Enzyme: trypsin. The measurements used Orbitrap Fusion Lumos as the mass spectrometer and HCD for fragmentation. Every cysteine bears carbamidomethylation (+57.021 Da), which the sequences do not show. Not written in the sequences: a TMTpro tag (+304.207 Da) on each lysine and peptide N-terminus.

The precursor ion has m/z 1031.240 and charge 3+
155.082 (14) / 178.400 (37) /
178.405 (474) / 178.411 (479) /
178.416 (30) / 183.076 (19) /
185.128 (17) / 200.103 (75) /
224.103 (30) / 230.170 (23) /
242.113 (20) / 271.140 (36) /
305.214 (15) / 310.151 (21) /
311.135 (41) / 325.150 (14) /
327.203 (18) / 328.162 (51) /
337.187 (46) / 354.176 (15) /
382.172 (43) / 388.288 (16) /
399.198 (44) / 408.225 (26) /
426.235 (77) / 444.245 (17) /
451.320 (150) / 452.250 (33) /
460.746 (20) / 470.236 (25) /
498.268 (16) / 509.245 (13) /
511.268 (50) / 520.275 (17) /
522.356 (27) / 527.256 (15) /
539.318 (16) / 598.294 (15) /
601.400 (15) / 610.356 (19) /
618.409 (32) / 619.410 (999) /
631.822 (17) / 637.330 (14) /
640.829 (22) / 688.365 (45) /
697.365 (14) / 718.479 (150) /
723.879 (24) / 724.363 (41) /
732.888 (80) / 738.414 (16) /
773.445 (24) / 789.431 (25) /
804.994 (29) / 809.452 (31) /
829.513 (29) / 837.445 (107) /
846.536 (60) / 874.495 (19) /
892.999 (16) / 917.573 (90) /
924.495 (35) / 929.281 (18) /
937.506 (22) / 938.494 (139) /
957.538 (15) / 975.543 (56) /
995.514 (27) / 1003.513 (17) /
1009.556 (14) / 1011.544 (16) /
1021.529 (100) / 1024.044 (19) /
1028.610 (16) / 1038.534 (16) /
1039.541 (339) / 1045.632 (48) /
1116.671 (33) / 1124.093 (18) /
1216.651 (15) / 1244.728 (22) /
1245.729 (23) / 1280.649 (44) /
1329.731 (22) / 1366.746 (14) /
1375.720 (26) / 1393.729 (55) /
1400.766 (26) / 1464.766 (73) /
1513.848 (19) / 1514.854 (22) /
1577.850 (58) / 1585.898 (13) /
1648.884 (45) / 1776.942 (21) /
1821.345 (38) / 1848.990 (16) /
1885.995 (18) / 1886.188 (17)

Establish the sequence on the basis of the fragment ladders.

Charge 3+ and m/z 1031.240 put the neutral mass of the precursor at 3090.698 Da.

The y ions, taken from the C-terminus, build up from water plus a proton (19.018):
y1 451.320: +432.302 = K(+304.21)
y2 522.356: +71.036 = A
y3 619.410: +97.054 = P
y4 718.479: +99.069 = V
y5 846.536: +128.057 = Q
y6 917.573: +71.037 = A
y7 1045.632: +128.059 = Q
y8 1116.671: +71.039 = A
y9 1244.728: +128.057 = Q
y? 1514.854: +270.126 = tentatively N + R, order unknown
From the last y ion to the intact peptide (MH+): 1576.85 = unidentified residues

For the b series, read from the N-terminus and start from a proton (1.007):
b1 452.250: +451.243 = M(+15.99) with the terminal +304.21
b3 637.330: +185.080 = tentatively A + N, or G + Q, order unknown
b4 724.363: +87.033 = S
b5 837.445: +113.082 = L/I
b6 938.494: +101.049 = T
b7 1039.541: +101.047 = T
b? 1280.649: +241.108 = unidentified residues
b? 1393.729: +113.080 = L/I
b? 1464.766: +71.037 = A
b? 1577.850: +113.084 = L/I
b? 1648.884: +71.034 = A
b? 1776.942: +128.058 = Q

Across the two ladders, b 1776.942 to the complement of y 1244.728: 71.04 = A

Reading, N- to C-terminus: M(+15.99)[185.080 Da]SLTT[241.108 Da]LALAQAQAQAQVPAK (unresolved stretches are given as masses). I and L are not distinguished.

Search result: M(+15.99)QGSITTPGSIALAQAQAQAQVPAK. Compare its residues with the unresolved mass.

QG accounts for the 185.080 gap (calc. 185.080).
PGS accounts for the 241.108 gap (calc. 241.106).
The whole peptide comes to 3090.699 Da, against 3090.698 measured.

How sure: very high
Ions assigned: {"y3": 619.410, "b7": 1039.541, "y1": 451.320, "y4": 718.479, "b6": 938.494, "b5": 837.445, "b7-18": 1021.529, "y6": 917.573, "int. PGSIA": 426.235, "int. AQ": 200.103, "b12": 1464.766, "y5": 846.536, "b13": 1577.850, "b7-64": 975.543, "b11": 1393.729, "int. QAQ": 328.162, "y7": 1045.632, "b14": 1648.884, "b10": 1280.649, "int. AQAQ": 399.198, "b4": 724.363, "int. AQA": 271.140, "y8": 1116.671, "b1": 452.250, "a5": 809.452, "int. PGS-18": 224.103, "y5-17": 829.513, "y2": 522.356, "b11-18": 1375.720, "b12-64": 1400.766, "b5-64": 773.445, "y9 M+1": 1245.729, "b11-64": 1329.731, "y12": 1514.854, "y9": 1244.728, "b15": 1776.942, "int. PGS": 242.113, "b6-64": 874.495, "b13-64": 1513.848, "int. IA": 185.128, "a7": 1011.544, "int. PGSIAL": 539.318, "y7-17": 1028.610, "y3-18": 601.400, "b10-64": 1216.651, "whole tag": 305.214, "b3": 637.330, "int. PG": 155.082}